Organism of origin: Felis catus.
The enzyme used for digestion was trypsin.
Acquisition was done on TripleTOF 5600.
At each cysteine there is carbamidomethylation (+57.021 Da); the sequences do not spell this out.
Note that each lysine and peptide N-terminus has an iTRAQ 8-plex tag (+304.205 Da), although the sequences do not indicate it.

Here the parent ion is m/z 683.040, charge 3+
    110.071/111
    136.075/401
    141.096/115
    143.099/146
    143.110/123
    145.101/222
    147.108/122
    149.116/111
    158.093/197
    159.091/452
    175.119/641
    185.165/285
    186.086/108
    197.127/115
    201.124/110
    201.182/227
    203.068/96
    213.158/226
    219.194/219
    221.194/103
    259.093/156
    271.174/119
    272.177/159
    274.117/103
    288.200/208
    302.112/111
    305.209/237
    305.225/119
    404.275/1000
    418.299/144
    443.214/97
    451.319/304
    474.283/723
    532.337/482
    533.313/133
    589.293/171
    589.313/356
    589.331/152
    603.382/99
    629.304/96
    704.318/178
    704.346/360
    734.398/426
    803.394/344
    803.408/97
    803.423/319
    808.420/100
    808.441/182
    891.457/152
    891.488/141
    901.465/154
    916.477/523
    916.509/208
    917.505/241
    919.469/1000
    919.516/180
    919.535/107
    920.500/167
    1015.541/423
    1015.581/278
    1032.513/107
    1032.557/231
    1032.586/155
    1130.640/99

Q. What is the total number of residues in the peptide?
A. The peptide has 15 residues.

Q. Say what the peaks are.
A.
mz,ion
175.119,y1 +R
288.200,y2 +I
474.283,y3 +W
589.313,y4 +D
704.346,y5 +D
803.408,y6 +V
916.477,y7 +L
1015.541,y8 +V
404.275,b1 +V
532.337,b2 +Q
734.398,b4 +SD
919.469,b6 +GQ
1032.557,b7 +I
158.093,y1-NH3
271.174,y2-NH3
901.465,b6-H2O
185.165,int. IV-CO
186.086,int. GQ
213.158,int. IV
274.117,int. DW-CO
302.112,int. DW
443.214,int. LVDD
159.091,W immonium
305.209,whole tag

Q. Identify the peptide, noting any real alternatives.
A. VQSDGQIVLVDDWIR
Conf.: 99%

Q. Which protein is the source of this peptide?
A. RNA helicase (DHX9, A0ABI7WE28), residues 1076 to 1090.

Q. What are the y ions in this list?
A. y1, y2, y3, y4, y5, y6, y7 and y8.

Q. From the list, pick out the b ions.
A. b1, b2, b4, b6 and b7.

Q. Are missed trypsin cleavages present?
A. Missed cleavages: none.